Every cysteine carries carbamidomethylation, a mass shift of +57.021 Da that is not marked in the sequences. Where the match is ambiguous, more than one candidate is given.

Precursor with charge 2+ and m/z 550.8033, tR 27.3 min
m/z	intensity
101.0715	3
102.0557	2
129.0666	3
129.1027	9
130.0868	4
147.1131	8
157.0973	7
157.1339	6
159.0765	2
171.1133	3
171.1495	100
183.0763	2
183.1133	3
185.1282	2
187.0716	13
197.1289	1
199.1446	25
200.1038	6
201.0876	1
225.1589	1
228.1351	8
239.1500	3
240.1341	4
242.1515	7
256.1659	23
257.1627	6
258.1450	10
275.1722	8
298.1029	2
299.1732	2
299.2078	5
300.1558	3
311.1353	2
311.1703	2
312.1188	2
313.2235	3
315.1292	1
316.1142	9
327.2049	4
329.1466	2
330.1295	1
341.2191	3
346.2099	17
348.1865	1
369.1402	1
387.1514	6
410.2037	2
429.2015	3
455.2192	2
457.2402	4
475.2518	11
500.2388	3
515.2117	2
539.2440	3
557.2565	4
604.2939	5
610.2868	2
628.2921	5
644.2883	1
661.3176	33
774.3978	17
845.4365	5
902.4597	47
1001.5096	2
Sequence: VVGALGEEAQK
How sure: 99%
Mods: none | Molecular formula: C47H81N13O17 | Theoretical neutral mass: 1099.5873 Da | Explained intensity: 91% | Bonds covered: 9 of 10 | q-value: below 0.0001 | From protein: Nucleotide sugar dehydrogenase (wbpA, A0A0B7GPC0) | Protein positions: 185-195 | Stretches of unproven order: none
Peaks accounted for: [(101.0715, "Q immonium"), (102.0557, "E immonium"), (129.0666, "internal-GA"), (129.1027, "y1-H2O"), (130.0868, "y1-NH3"), (147.1131, "y1"), (157.0973, "internal-VG"), (157.1339, "internal-AL-CO"), (159.0765, "internal-GE-CO"), (171.1133, "internal-LG"), (171.1495, "a2"), (183.0763, "internal-EA-H2O"), (185.1282, "internal-AL"), (187.0716, "internal-GE"), (199.1446, "b2"), (200.1038, "internal-AQ"), (201.0876, "internal-EA"), (228.1351, "internal-VGA"), (242.1515, "internal-GAL"), (256.1659, "b3"), (257.1627, "y2-H2O"), (258.1450, "y2-NH3"), (275.1722, "y2"), (298.1029, "internal-GEE-H2O"), (299.1732, "internal-GALG"), (299.2078, "a4"), (300.1558, "internal-LGE"), (311.1353, "internal-EAQ-H2O"), (312.1188, "internal-EEA-H2O"), (316.1142, "internal-GEE"), (327.2049, "b4"), (329.1466, "internal-EAQ"), (330.1295, "internal-EEA"), (341.2191, "internal-VGAL"), (346.2099, "y3"), (387.1514, "internal-GEEA"), (429.2015, "internal-LGEE"), (457.2402, "y4-H2O"), (475.2518, "y4"), (604.2939, "y5"), (644.2883, "y6-NH3"), (661.3176, "y6"), (774.3978, "y7"), (845.4365, "y8"), (902.4597, "y9")]

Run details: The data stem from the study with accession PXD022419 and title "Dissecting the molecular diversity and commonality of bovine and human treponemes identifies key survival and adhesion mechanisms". Conditions of this sample: material: cell pellet. Digestion of the proteins employed trypsin. Instrument used: Q Exactive.